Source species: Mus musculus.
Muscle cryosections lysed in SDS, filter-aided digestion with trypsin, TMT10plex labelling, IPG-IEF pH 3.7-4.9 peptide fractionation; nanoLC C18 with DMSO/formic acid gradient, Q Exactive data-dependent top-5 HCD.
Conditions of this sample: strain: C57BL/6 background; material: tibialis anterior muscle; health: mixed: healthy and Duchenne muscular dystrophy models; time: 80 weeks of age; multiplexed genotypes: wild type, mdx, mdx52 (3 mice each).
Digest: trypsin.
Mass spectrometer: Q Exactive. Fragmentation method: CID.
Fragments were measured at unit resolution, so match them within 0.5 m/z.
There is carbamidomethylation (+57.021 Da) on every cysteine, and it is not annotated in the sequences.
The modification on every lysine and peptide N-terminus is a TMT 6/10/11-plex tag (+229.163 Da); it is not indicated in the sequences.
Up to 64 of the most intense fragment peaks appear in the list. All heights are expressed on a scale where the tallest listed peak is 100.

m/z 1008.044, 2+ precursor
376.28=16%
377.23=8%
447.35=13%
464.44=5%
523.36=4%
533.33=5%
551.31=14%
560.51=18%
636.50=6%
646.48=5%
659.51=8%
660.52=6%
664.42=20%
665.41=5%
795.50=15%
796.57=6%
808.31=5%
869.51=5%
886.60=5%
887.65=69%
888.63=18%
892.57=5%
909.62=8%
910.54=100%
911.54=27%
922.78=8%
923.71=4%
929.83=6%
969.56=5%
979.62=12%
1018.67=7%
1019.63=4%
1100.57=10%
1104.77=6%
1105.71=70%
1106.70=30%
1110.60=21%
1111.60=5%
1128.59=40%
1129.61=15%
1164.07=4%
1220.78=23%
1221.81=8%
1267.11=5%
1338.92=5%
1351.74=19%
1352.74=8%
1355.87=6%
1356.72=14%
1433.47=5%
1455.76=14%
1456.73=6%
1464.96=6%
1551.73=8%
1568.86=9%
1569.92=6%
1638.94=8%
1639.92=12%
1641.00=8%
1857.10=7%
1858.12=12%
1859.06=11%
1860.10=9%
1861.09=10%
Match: FSSLMDSMPMVLAK (confidence 0.99)
Mods: only the fixed ones
Elemental formula: C84[13C]8H153N17[15N]2O24S3
Monoisotopic mass: 2014.0707 Da
Backbone bonds with an ion: 12 of 13
Protein match: Nebulin (Neb, A0A571BF58)
Taxon: Mus musculus
Observed mass: 2014.073 Da
Stretches of unproven order: P9-M10
What each peak is: y1 (376.28), y2 (447.35), b2 (464.44), a3 (523.36), b3-18 (533.33), b3 (551.31), y3 (560.51), a4 (636.50), b4-18 (646.48), y4 (659.51), b4 (664.42), b4 iso1 (665.41), b5 (795.50), b5 iso1 (796.57), y6 (887.65), y6 iso1 (888.63), b6-18 (892.57), b6 (910.54), b6 iso1 (911.54), a7 (969.56), b7-18 (979.62), y7 (1018.67), y7 iso1 (1019.63), a8 (1100.57), y8 (1105.71), y8 iso1 (1106.70), b8-18 (1110.60), b8 (1128.59), b8 iso1 (1129.61), y9 (1220.78), y9 iso1 (1221.81), y10 (1351.74), y10 iso1 (1352.74), b10 (1356.72), b11 (1455.76), b11 iso1 (1456.73), y11 (1464.96), b12 (1568.86), b12 iso1 (1569.92), y13 (1638.94), b13 (1639.92), b13 iso1 (1641.00)